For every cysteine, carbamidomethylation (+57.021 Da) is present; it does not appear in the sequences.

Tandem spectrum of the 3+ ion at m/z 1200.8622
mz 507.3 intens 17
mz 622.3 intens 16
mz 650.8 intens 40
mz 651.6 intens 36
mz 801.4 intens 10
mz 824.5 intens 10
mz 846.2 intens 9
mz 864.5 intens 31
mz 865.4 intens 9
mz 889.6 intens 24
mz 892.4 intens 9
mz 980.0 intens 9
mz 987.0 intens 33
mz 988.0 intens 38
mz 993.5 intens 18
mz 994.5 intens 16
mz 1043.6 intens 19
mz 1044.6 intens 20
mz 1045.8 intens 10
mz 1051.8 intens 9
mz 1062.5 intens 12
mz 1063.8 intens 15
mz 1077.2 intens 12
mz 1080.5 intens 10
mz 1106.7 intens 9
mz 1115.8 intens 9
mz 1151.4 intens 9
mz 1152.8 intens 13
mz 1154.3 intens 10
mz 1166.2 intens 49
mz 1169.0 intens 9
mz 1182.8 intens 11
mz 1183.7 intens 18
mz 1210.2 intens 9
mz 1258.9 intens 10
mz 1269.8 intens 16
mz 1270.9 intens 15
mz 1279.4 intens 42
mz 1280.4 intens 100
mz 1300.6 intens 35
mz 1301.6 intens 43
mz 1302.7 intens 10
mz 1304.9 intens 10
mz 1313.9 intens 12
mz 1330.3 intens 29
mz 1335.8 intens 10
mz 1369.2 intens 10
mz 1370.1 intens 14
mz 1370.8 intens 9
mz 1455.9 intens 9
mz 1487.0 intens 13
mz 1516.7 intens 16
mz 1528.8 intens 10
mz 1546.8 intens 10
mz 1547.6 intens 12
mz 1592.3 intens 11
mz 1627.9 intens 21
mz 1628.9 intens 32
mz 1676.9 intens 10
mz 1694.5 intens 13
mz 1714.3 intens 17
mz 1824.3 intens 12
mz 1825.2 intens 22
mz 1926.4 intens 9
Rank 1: LGLGIDEDETPETQ[+0.9840]EPVTEDMPPLEGDEDDASR
Confidence in the match: weak
Other candidates: LGLGIDEDETPETQEPVTEDMPPLEGDEDDASR selected as M+1 [very weak]
Either deamidation, or the instrument picked a heavier isotope.
What each peak is for the leading candidate: 650.8 y12^2+; 864.5 y8; 865.4 y8 13C; 987.0 y18^2+; 993.5 y9; 1043.6 b10; 1051.8 y19^2+; 1106.7 y10; 1151.4 b21^2+; 1166.2 y21^2+; 1269.8 b12; 1270.9 b12 13C; 1279.4 y23^2+; 1300.6 y12; 1304.9 b24^2+; 1330.3 y24^2+; 1369.2 b25^2+; 1370.8 b13; 1516.7 y27^2+; 1528.8 y14-18; 1546.8 y14; 1547.6 y14 13C; 1628.9 b15

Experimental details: The sample was obtained from Magallana gigas. Sample conditions: material: gill mitochondria; extract: phosphoprotein-enriched mitochondrial proteins. The protease here was trypsin. Low-resolution MS/MS; allow 0.5 m/z on fragment masses.